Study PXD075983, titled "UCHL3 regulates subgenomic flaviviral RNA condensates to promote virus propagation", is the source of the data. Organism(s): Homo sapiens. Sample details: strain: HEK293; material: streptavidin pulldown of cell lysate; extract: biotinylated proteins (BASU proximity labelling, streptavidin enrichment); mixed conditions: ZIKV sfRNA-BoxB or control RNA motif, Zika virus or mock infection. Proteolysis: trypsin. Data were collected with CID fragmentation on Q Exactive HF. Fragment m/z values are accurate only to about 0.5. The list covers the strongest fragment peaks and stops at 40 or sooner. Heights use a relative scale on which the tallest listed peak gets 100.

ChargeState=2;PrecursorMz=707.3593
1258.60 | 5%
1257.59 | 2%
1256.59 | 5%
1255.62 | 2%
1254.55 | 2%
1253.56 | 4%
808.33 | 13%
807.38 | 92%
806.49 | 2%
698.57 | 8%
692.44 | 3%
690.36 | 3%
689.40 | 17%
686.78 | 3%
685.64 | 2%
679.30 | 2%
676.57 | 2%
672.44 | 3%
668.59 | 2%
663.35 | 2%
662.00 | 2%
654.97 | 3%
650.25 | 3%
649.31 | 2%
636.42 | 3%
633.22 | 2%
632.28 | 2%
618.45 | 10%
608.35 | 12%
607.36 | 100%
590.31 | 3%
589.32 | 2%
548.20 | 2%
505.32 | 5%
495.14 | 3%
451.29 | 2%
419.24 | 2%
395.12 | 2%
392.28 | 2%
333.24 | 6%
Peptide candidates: {"[TMTpro]-NC[Carbamidomethyl]LDPFTSR": 0.90}
Mods: a TMTpro tag on the N-terminus and carbamidomethylation on C2
Molecular formula: C54[13C]7H97N15[15N]2O19S
Matched intensity: 69%
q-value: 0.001
From protein: Chaperone Ric-8A (RIC8A, Q9NPQ8)
Position in protein: 78-86
Peaks accounted for: y_5 (607.36), b_4 (807.38), b_4 isotope (808.33), y_5 isotope (608.35), precursor-H2O(2+) (698.57), b_3 (692.44), y_5-NH3 (590.31), y_5-H2O (589.32), b_1 (419.24)